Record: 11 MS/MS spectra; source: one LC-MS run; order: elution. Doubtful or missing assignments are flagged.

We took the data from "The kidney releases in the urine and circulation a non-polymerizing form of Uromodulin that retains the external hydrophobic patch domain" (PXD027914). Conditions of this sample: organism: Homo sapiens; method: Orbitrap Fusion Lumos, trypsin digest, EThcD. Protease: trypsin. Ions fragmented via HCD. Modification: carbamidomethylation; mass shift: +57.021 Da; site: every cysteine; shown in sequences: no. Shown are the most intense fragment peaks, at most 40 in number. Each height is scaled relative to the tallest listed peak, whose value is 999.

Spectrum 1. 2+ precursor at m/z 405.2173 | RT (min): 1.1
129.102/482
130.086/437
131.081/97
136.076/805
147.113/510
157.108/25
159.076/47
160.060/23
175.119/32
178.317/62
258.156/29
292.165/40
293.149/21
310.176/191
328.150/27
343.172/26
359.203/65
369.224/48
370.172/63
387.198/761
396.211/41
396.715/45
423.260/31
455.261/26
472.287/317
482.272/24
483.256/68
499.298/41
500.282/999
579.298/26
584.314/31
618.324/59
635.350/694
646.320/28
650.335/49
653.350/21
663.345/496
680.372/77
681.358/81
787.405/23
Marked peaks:
m/z 157.108: y1-H2O
m/z 175.119: y1
m/z 369.224: y3
m/z 396.211: parent-H2O 2+
m/z 584.314: y5
m/z 663.345: y6-H2O
m/z 681.358: y6
Best hit: QPSQPPR
Confidence: 75%

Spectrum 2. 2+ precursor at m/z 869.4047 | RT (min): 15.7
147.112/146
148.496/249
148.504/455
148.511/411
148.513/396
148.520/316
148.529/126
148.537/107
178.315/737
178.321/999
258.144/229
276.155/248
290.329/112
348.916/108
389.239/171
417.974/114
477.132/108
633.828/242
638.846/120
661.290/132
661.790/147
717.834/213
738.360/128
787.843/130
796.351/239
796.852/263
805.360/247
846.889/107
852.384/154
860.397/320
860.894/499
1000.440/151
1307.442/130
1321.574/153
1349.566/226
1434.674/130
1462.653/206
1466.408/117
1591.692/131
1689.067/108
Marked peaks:
m/z 147.112: y1
m/z 258.144: y2-H2O
m/z 276.155: y2
m/z 389.239: y3
m/z 738.360: y6
m/z 787.843: b13-NH3 2+
m/z 796.351: b13 2+
m/z 796.852: b13 2+ iso1
m/z 860.397: parent-H2O 2+
m/z 860.894: parent-NH3 2+
m/z 1000.440: b8
m/z 1321.574: a11
m/z 1349.566: b11
m/z 1462.653: b12
m/z 1591.692: b13
Best hit: (+42.01)-SNNDQKRDEGYIEK
Confidence: 90%
Molecular formula: C71H112N22O29
Bonds covered: 4 of 13
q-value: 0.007

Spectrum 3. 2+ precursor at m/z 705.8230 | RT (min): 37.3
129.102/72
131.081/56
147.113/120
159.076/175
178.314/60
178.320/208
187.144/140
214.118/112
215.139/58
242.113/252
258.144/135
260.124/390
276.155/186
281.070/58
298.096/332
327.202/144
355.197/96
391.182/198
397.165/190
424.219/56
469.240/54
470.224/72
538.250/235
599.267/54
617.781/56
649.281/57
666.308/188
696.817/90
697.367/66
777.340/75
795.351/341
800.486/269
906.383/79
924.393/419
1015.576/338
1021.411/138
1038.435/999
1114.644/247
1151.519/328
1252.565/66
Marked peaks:
m/z 129.102: y1-H2O
m/z 131.081: a2
m/z 147.113: y1
m/z 159.076: b2
m/z 187.144: internal-TL-CO
m/z 215.139: internal-TL
m/z 242.113: b3-H2O
m/z 258.144: y2-H2O
m/z 260.124: b3
m/z 276.155: y2
m/z 355.197: b4-H2O
m/z 391.182: y3
m/z 469.240: b5-H2O
m/z 470.224: b5-NH3
m/z 538.250: y4
m/z 599.267: b6-NH3
m/z 617.781: y10-H2O 2+
m/z 649.281: y5-NH3
m/z 666.308: y5
m/z 696.817: parent-H2O 2+
m/z 777.340: y6-H2O
m/z 795.351: y6
m/z 906.383: y7-H2O
m/z 924.393: y7
m/z 1021.411: y8-NH3
m/z 1038.435: y8
m/z 1151.519: y9
m/z 1252.565: y10
Best hit: TGTLNEEQFDEK
Confidence: 99%
Molecular formula: C59H91N15O25
Bonds covered: 10 of 11
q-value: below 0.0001

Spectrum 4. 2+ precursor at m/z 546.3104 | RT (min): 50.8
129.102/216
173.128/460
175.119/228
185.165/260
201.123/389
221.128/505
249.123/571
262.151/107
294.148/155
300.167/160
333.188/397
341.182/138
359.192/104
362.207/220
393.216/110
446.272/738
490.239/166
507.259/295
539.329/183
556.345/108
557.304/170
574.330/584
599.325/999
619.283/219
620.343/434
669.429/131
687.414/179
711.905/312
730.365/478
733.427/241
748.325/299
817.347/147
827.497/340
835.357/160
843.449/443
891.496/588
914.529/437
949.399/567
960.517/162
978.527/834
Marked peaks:
m/z 129.102: y1-H2O
m/z 173.128: a2
m/z 201.123: b2
m/z 294.148: y2
m/z 341.182: b4-H2O
m/z 359.192: b4
m/z 393.216: y3
m/z 507.259: y4
m/z 556.345: y5-CH4SO
m/z 620.343: y5
m/z 669.429: y6-CH4SO
m/z 733.427: y6
m/z 827.497: y8-CH4SO
m/z 891.496: y8
m/z 914.529: y9-CH4SO
m/z 960.517: y9-H2O
m/z 978.527: y9
Best hit: ISGTLLNVM(+15.99)K
Confidence: 99%
Molecular formula: C47H86N12O15S
Bonds covered: 7 of 9
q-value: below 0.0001

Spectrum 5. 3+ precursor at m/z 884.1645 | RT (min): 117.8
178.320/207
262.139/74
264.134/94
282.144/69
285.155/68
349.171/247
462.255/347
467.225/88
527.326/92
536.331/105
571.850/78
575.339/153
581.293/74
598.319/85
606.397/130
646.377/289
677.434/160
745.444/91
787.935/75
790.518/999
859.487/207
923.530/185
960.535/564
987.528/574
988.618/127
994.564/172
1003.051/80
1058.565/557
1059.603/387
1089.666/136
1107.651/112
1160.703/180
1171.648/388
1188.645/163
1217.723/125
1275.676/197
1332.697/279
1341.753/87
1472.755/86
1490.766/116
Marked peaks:
m/z 262.139: y2
m/z 285.155: internal-NVA
m/z 349.171: y3
m/z 462.255: y4
m/z 536.331: b11-H2O 2+
m/z 571.850: b12-H2O 2+
m/z 575.339: y5
m/z 606.397: b6
m/z 646.377: y6
m/z 677.434: b7
m/z 745.444: y7
m/z 790.518: b8
m/z 859.487: y8
m/z 960.535: y9
m/z 987.528: y20 2+
m/z 988.618: b10
m/z 1003.051: b21 2+
m/z 1059.603: y10
m/z 1089.666: b11
m/z 1160.703: b12
m/z 1188.645: y11
m/z 1217.723: b13
m/z 1275.676: y12
m/z 1332.697: y13
m/z 1472.755: y15-H2O
m/z 1490.766: y15
Best hit: KGPPLIAIPTTAGTGSEVTNVAILSDK
Confidence: 99%
Molecular formula: C117H200N30O39
Bonds covered: 19 of 26
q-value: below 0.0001
Further peaks fit a co-eluting peptide: EALNGLIAPADM(+15.99)GLIVR (2+, m/z 884.99): b6 598.319, y10 1058.565, y11 1171.648, y13 1341.753

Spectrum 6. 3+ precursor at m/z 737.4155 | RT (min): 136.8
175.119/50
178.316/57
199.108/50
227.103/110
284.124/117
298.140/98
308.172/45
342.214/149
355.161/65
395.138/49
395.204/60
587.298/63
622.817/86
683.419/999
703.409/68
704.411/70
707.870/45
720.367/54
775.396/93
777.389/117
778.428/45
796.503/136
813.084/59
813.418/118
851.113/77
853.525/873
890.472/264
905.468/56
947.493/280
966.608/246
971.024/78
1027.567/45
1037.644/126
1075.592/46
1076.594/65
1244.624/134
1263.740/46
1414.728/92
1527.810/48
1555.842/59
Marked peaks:
m/z 175.119: y1
m/z 199.108: internal-PE-CO
m/z 227.103: internal-PE
m/z 284.124: internal-GPE
m/z 298.140: internal-PEA
m/z 308.172: b3
m/z 342.214: y6 2+
m/z 355.161: internal-GPEA
m/z 395.204: b4
m/z 587.298: b12 2+
m/z 622.817: b13 2+
m/z 683.419: y6
m/z 707.870: b15 2+
m/z 720.367: b7
m/z 777.389: b8
m/z 796.503: y7
m/z 853.525: y8
m/z 890.472: b9
m/z 947.493: b10
m/z 966.608: y9
m/z 1037.644: y10
m/z 1244.624: b13
m/z 1263.740: y12
m/z 1414.728: b15
m/z 1527.810: b16
Best hit: GHLSPLDGLGPEAIGIPQLVAR
Confidence: 99%
Molecular formula: C99H164N28O29
Bonds covered: 12 of 21
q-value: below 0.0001

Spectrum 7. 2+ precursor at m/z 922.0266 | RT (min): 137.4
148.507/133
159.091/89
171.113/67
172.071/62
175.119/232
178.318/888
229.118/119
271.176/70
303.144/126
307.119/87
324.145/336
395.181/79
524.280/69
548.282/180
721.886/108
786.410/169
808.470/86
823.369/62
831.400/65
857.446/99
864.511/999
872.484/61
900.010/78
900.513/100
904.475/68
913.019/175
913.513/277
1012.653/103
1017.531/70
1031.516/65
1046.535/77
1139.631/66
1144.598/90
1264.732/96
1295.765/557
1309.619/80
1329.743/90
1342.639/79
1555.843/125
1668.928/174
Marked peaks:
m/z 175.119: y1
m/z 229.118: b2
m/z 271.176: y2-NH3
m/z 548.282: b4
m/z 721.886: b13 2+
m/z 831.400: b7
m/z 864.511: y15 2+
m/z 913.019: parent-H2O 2+
m/z 913.513: parent-NH3 2+
m/z 1012.653: y9
m/z 1031.516: b9
m/z 1144.598: b10
m/z 1295.765: y12
m/z 1555.843: b14
m/z 1668.928: b15
Best hit: DLYRPGETVLLNALLR
Confidence: 99%
Molecular formula: C83H139N23O24
Bonds covered: 9 of 15
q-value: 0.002

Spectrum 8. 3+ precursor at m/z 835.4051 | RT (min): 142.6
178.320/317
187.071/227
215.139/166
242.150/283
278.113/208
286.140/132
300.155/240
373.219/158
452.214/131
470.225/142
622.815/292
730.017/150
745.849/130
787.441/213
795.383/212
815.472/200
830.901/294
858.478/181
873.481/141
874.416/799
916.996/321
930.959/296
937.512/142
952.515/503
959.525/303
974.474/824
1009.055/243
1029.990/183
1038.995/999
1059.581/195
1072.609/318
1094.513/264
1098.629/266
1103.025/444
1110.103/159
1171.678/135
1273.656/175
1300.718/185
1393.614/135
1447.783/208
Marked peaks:
m/z 187.071: b2
m/z 242.150: internal-LQ
m/z 300.155: b3
m/z 622.815: y10 2+
m/z 745.849: y12 2+
m/z 795.383: y13 2+
m/z 815.472: y6
m/z 830.901: y14 2+
m/z 874.416: y15 2+
m/z 930.959: y16 2+
m/z 974.474: y17 2+
m/z 1029.990: y18-H2O 2+
m/z 1038.995: y18 2+
m/z 1094.513: y19-NH3 2+
m/z 1103.025: y19 2+
Best hit: DALQESLSAVMDNEADELELRR
Confidence: 99%
Molecular formula: C102H170N30O41S
Bonds covered: 11 of 21
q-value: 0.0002
Further peaks fit a co-eluting peptide: DGITTLASGLQFEVLTAGTGAKPTR (3+, m/z 835.45): b3 286.140, y3 373.219, y8 787.441, y9 858.478, y10 959.525, y11 1072.609, y12 1171.678, y13 1300.718, y14 1447.783

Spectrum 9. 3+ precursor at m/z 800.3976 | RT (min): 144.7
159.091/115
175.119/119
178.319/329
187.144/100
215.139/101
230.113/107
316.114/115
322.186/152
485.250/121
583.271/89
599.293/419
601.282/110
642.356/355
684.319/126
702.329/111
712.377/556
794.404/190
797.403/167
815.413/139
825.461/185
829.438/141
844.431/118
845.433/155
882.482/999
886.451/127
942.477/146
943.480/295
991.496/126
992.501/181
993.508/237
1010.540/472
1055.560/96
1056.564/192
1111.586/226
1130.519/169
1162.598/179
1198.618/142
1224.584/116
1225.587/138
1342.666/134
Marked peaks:
m/z 175.119: y1
m/z 187.144: a2
m/z 215.139: b2
m/z 230.113: internal-TQ
m/z 316.114: internal-AED
m/z 322.186: y2
m/z 485.250: y3
m/z 583.271: b6-H2O
m/z 599.293: y4
m/z 601.282: b6
m/z 684.319: b7-H2O
m/z 702.329: b7
m/z 712.377: y5
m/z 797.403: b8-H2O
m/z 815.413: b8
m/z 825.461: y6
m/z 882.482: y7
m/z 886.451: b9
m/z 993.508: y8-NH3
m/z 1010.540: y8
m/z 1111.586: y9
m/z 1130.519: b11
m/z 1198.618: y10
Best hit: LTGAEETLAEDASTQGLINYFR
Confidence: 99%
Molecular formula: C104H163N27O38
Bonds covered: 16 of 21
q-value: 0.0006
Further peaks fit a co-eluting peptide: RPEYINAFYSVINWPEVAAR (3+, m/z 799.08): y6 642.356, b7 844.431, y8 942.477, b8 991.496, y9 1055.560

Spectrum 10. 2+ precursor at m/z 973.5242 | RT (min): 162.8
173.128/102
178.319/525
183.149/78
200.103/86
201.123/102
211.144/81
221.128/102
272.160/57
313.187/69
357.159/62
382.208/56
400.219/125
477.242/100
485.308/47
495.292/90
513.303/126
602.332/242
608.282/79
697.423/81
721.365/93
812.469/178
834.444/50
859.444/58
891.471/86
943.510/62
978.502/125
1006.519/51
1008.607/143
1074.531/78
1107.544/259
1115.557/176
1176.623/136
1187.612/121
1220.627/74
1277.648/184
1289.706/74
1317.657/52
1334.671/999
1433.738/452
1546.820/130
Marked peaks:
m/z 173.128: a2
m/z 200.103: internal-AQ
m/z 201.123: b2
m/z 272.160: b3
m/z 313.187: internal-LAQ
m/z 382.208: b4-H2O
m/z 400.219: b4
m/z 477.242: y4
m/z 485.308: a5
m/z 495.292: b5-H2O
m/z 513.303: b5
m/z 608.282: y5
m/z 721.365: y6
m/z 834.444: y7
m/z 891.471: y8
m/z 978.502: y9
m/z 1107.544: y10
m/z 1220.627: y11
m/z 1277.648: y12
m/z 1334.671: y13
m/z 1433.738: y14
m/z 1546.820: y15
Best hit: SLAQLVGGIESGILMSTNR
Confidence: 99%
Molecular formula: C82H144N24O28S
Bonds covered: 14 of 18
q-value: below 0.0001

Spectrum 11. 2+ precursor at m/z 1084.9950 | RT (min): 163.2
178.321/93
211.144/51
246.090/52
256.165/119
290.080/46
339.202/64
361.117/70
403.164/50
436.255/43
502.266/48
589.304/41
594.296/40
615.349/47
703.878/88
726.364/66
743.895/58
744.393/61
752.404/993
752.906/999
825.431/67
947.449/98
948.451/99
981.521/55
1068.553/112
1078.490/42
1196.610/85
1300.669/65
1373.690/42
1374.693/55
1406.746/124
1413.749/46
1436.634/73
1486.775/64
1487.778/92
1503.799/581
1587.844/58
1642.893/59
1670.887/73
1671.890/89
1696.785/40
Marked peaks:
m/z 246.090: b2
m/z 361.117: b3
m/z 947.449: y8
m/z 948.451: y8 iso1
m/z 1078.490: y9
Best hit: NMDIFLGNWMPTMENDIK
Confidence: 60%